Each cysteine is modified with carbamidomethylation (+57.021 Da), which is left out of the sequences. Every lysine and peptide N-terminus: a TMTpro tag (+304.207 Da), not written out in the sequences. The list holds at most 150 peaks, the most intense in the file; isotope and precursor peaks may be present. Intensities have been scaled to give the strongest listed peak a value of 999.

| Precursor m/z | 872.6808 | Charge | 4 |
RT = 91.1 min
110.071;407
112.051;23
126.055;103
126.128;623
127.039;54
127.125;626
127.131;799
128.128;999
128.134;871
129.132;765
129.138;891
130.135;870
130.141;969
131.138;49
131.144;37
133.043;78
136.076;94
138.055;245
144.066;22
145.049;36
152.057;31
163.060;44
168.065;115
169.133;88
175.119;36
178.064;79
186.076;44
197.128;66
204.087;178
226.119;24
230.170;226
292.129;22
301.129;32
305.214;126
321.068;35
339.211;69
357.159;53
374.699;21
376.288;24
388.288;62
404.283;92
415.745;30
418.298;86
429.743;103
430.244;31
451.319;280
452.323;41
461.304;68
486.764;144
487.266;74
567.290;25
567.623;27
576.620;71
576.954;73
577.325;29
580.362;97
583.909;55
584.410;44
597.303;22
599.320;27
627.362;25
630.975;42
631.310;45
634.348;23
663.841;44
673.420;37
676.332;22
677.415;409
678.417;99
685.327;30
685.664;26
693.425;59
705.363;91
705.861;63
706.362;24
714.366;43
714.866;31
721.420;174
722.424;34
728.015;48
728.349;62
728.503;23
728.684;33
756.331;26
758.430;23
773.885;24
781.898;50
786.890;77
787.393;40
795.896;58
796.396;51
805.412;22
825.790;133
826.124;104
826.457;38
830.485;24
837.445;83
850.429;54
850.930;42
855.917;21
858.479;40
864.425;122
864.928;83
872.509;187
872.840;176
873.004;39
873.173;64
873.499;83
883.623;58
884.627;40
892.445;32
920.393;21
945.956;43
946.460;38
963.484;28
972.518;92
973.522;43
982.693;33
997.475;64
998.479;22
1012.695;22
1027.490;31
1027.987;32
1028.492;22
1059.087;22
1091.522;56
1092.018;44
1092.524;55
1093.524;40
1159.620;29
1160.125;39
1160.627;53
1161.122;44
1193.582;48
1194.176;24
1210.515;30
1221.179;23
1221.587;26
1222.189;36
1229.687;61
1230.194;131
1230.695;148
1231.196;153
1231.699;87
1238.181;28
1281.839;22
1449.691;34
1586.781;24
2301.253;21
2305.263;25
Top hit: VGPYHNPQETYHYYQLPVCCPEK, very strong, 99%
PTMs: only the fixed ones | Monoisotopic mass: 3486.6986 Da | Backbone bonds with an ion: 19 of 22 | From protein: Transmembrane 9 superfamily member 1 (TM9SF1, O15321) | Observed mass: 3486.694 Da | Stretches of unproven order: P3-Y4, P7-Q8, P17-V18
Peak annotations:
* 110.071 = immonium H
* 126.128 = reporter
* 127.125 = reporter
* 127.131 = reporter
* 128.128 = reporter
* 128.134 = reporter
* 129.132 = reporter
* 129.138 = reporter
* 130.135 = reporter
* 130.141 = reporter
* 131.138 = reporter
* 131.144 = reporter
* 133.043 = immonium C(cam)
* 136.076 = immonium Y
* 169.133 = PV-CO internal
* 197.128 = PV internal
* 226.119 = PQ internal
* 292.129 = YQ internal
* 301.129 = YH internal
* 305.214 = intact tag
* 321.068 = CC internal
* 339.211 = y3 2+
* 357.159 = PVC internal
* 376.288 = a1
* 404.283 = b1
* 429.743 = b5 2+
* 430.244 = b5 2+ isotope
* 451.319 = y1
* 452.323 = y1 isotope
* 461.304 = b2
* 486.764 = b6 2+
* 487.266 = b6 2+ isotope
* 576.620 = b12 3+
* 576.954 = b12 3+ isotope
* 580.362 = y2
* 597.303 = y7 2+
* 599.320 = b8 2+
* 630.975 = b13 3+
* 631.310 = b13 3+ isotope
* 663.841 = b9 2+
* 677.415 = y3
* 678.417 = y3 isotope
* 685.327 = b14 3+
* 685.664 = b14 3+ isotope
* 693.425 = a4
* 705.363 = b10-H2O 2+
* 705.861 = b10-H2O 2+ isotope
* 706.362 = b10-H2O 2+ 2nd isotope
* 714.366 = b10 2+
* 714.866 = b10 2+ isotope
* 721.420 = b4
* 722.424 = b4 isotope
* 728.015 = b15 3+
* 728.349 = b15 3+ isotope
* 728.684 = b15 3+ 2nd isotope
* 756.331 = PQETYH internal
* 786.890 = b11-H2O 2+
* 787.393 = b11-H2O 2+ isotope
* 795.896 = b11 2+
* 796.396 = b11 2+ isotope
* 830.485 = a5
* 837.445 = y4
* 855.917 = b12-NH3 2+
* 858.479 = b5
* 864.425 = b12 2+
* 864.928 = b12 2+ isotope
* 945.956 = b13 2+
* 946.460 = b13 2+ isotope
* 972.518 = b6
* 973.522 = b6 isotope
* 997.475 = y5
* 998.479 = y5 isotope
* 1027.490 = b14 2+
* 1027.987 = b14 2+ isotope
* 1028.492 = b14 2+ 2nd isotope
* 1091.522 = b15 2+
* 1092.018 = b15 2+ isotope
* 1092.524 = b15 2+ 2nd isotope

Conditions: The sample was sourced from Homo sapiens. The proteins were cleaved with trypsin. For these measurements the instrument was Orbitrap Exploris 480 and fragmentation was done by HCD.